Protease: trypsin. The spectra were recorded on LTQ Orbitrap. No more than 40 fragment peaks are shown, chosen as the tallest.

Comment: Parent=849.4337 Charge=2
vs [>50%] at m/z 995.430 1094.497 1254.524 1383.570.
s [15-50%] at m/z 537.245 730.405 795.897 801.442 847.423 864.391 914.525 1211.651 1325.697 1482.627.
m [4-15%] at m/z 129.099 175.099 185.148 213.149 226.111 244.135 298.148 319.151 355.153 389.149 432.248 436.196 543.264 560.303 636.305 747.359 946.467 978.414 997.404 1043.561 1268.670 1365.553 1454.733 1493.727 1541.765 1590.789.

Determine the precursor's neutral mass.
The calculation (m/z − 1.00728) × 2 returns 1696.853 Da.

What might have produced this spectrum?
(cam)-VSEGGPAEIAGLQIGDK
Conf.: 85%
Competing matches: none close

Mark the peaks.
801.442 -> y8; 1211.651 -> y12; 1325.697 -> y14; 730.405 -> y7; 914.525 -> y9; 129.099 -> a1; 1043.561 -> y10; 1268.670 -> y13; 1541.765 -> y16; 432.248 -> y4; 560.303 -> y5; 355.153 -> b3-18; 1454.733 -> y15; 543.264 -> y5-17

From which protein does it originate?
Tax1-binding protein 3 (TAX1BP3, O14907), residues 60 to 76.